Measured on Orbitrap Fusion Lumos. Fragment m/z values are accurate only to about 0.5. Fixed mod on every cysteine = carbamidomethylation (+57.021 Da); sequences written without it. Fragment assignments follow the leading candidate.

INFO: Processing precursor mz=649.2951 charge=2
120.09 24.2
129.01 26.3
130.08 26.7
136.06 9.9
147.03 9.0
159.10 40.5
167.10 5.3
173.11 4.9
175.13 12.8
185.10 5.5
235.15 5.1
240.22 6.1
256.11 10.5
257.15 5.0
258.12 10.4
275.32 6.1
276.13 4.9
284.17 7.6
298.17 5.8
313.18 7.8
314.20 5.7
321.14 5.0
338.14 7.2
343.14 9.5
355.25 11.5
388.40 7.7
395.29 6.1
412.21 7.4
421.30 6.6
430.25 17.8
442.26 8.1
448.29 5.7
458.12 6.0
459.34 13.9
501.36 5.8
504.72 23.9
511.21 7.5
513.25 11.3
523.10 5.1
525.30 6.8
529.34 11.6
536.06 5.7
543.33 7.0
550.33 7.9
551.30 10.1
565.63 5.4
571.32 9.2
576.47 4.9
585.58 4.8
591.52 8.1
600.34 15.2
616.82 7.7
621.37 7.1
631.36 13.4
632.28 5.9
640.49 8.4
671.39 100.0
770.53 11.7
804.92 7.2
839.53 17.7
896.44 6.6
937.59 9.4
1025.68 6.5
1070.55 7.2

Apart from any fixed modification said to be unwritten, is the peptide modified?
Yes, it carries phosphorylation on S4.

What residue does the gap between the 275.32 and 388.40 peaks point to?
The observed gap, 113.08, agrees with the residue mass of leucine or isoleucine (L/I), 113.08.

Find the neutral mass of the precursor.
First m/z − 1.00728, then × 2: 1296.576 Da.

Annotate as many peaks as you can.
130.08: y1-NH3+, 147.03: a2+ or y1+, 159.10: immonium W, 175.13: b2+, 258.12: y2-NH3+, 275.32: y2+, 343.14: b3-H2O+, 388.40: y3+, 430.25: b4-H3PO4+, 442.26: y4-NH3+, 459.34: y4+, 511.21: b4-NH3+, 529.34: b5-H3PO4+, 600.34: precursor-H3PO4++, 640.49: precursor-H2O++, 671.39: y6+, 770.53: y7+, 839.53: y8-H3PO4+, 937.59: y8+, 1025.68: y9-H3PO4+

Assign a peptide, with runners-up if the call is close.
SSWS(+79.97)VPDALQK
Posterior probability: 98%
Not ruled out: none

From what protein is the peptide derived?
Stromal interaction molecule 2 (STIM2, Q9P246), residues 343 to 353.